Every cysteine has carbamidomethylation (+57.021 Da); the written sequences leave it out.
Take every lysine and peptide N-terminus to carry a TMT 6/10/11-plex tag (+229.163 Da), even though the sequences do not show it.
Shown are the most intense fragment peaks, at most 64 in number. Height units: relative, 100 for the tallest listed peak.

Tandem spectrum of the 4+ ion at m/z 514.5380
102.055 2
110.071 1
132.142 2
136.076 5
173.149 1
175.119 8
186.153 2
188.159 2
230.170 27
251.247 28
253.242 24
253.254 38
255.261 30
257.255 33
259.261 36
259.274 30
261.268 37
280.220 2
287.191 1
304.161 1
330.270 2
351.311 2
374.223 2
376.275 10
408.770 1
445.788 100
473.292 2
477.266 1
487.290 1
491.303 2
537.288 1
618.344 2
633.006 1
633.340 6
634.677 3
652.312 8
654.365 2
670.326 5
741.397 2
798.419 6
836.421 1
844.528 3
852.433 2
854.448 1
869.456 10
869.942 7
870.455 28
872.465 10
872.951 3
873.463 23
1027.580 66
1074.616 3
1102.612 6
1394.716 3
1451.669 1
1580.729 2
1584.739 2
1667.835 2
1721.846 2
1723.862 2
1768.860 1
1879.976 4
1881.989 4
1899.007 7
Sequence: KQEEEYEKER
ID confidence: 90%
Modifications: only the fixed ones | Theoretical neutral mass: 2054.1253 Da | Error: -1.2 ppm | Source protein: GDT1 family protein (MGAL_10B071659, A0A8B6C8P4) | Protein's organism: Mytilus galloprovincialis | Observed mass: 2054.123 Da | Order taken from the database: K1-E3
Fragment assignments:
102.055	immonium E
136.076	immonium Y
175.119	y1
230.170	cleaved tag
304.161	y2
477.266	y5^2+
487.290	b4^2+
633.340	b6^2+
844.528	b3
1074.616	a5
1102.612	b5
1394.716	b7
1451.669	y9-NH3

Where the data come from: The sample derives from Mytilus galloprovincialis. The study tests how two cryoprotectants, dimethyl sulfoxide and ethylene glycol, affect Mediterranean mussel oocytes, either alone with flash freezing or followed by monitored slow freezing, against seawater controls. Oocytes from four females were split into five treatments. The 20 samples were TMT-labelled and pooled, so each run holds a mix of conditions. Conditions of this sample: material: oocytes; multiplexed conditions: seawater control, DMSO 1.5 M, ethylene glycol 1.5 M, each cryoprotectant with flash freezing or monitored slow freezing; fraction: 3. Cleavage enzyme: trypsin. The measurements were made on LTQ Orbitrap Elite.